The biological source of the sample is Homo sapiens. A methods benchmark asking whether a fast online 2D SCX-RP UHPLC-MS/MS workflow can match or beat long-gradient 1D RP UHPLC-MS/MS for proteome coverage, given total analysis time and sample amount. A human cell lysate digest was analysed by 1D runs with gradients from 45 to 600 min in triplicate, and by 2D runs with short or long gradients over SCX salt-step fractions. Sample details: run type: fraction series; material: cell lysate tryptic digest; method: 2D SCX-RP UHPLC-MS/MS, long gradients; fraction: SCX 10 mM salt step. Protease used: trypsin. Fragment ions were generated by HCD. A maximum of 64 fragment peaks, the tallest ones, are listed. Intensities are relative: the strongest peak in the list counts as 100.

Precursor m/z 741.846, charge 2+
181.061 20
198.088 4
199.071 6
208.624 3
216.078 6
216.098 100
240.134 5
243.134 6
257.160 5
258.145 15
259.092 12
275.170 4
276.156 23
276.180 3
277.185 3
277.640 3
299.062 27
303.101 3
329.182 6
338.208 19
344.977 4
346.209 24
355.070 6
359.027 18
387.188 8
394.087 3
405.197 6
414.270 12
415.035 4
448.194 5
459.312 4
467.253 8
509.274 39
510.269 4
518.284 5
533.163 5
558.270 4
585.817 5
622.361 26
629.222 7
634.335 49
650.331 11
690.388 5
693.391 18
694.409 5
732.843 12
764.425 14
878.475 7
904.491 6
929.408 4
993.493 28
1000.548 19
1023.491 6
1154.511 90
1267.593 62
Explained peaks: {"y2 +QK": 275.170, "y3 +A": 346.209, "y4 +Y": 509.274, "y5 +L": 622.361, "y6 +A": 693.391, "y7 +A": 764.425, "y10 +C(cam)DN(deam)": 1154.511, "y11 +I": 1267.593, "b2 +SQ": 216.098, "b3 +I": 329.182, "y2-H2O": 257.160, "y2-NH3": 258.145, "b2-H2O": 198.088, "b2-NH3": 199.071, "precursor-H2O^2+": 732.843}
Proposed peptide: SQIC(cam)DN(deam)AALYAQK
Estimated confidence: almost certain
PTMs: carbamidomethylation on C4 and deamidation on N6; Chemical formula: C62H99N17O23S; Calculated monoisotopic mass: 1481.6820 Da; Cleavages seen: 8 of 12; Source protein: Exportin-2 (CSE1L, P55060); Protein positions: 269-281; Precursor neutral mass: 1481.677 Da